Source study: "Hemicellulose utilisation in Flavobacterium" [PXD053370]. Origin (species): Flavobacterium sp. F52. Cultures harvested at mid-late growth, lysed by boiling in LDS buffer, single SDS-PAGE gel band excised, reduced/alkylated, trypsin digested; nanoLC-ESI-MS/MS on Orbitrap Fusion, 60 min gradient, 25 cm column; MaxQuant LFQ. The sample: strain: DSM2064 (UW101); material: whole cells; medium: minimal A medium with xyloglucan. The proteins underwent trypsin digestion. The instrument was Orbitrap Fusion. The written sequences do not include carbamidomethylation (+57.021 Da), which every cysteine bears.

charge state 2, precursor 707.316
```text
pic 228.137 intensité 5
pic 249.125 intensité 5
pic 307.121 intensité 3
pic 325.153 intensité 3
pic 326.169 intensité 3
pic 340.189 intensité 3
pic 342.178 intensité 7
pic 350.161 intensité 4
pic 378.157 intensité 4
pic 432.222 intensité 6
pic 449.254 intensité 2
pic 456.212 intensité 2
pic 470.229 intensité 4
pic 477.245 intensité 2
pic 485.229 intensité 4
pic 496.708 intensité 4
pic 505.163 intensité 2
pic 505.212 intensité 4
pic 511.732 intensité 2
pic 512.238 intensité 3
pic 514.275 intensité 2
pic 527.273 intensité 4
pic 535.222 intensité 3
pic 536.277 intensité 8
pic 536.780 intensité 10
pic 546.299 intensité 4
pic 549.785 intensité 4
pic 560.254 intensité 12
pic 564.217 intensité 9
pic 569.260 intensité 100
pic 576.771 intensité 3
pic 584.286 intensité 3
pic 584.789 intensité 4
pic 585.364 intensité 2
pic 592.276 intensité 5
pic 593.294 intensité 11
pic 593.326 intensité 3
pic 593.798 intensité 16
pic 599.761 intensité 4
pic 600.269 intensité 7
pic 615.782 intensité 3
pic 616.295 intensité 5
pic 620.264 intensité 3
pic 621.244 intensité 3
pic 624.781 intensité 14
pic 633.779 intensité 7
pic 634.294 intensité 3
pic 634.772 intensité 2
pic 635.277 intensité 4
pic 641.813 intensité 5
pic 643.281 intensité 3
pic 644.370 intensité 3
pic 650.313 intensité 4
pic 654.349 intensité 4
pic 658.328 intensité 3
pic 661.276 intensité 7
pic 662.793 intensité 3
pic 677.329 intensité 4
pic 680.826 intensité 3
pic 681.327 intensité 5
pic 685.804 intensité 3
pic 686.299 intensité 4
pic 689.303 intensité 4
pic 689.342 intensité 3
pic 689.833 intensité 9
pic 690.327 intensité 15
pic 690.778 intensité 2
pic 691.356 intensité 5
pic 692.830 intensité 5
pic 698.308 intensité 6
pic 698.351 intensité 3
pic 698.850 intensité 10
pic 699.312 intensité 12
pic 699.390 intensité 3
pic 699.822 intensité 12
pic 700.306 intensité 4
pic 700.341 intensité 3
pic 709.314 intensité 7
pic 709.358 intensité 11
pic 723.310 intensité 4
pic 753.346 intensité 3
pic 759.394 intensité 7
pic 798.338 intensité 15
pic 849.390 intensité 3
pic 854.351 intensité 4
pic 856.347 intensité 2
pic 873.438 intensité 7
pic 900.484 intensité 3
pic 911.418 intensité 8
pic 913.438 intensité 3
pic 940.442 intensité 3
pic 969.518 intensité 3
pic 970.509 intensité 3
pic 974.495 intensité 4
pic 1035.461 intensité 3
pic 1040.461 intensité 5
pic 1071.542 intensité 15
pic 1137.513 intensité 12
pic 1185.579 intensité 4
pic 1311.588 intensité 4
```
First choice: FEPELHDMMHK (very high)
Modifications: none
Formula: C62H92N16O18S2
Intensity explained: 35%
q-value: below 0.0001
Precursor neutral mass: 1412.617 Da
Residues whose order the peaks leave open: D7-K11
Fragment ions:
249.125: a2
456.212: y7++
477.245: int PELH
511.732: y8-H2O++
512.238: y8-H2O++ iso1
560.254: y9-H2O++
569.260: y9++
616.295: b5
624.781: y10-H2O++
633.779: y10++
661.276: y5
698.308: precursor-H2O++
723.310: int PELHDM
753.346: b6
798.338: y6
911.418: y7
1040.461: y8
1137.513: y9
Probable second peptide in the scan: LNNPTNDVLEQR [z=2] - b3 342.178, y5 644.370, y6 759.394, y7 873.438, y9 1071.542, y10 1185.579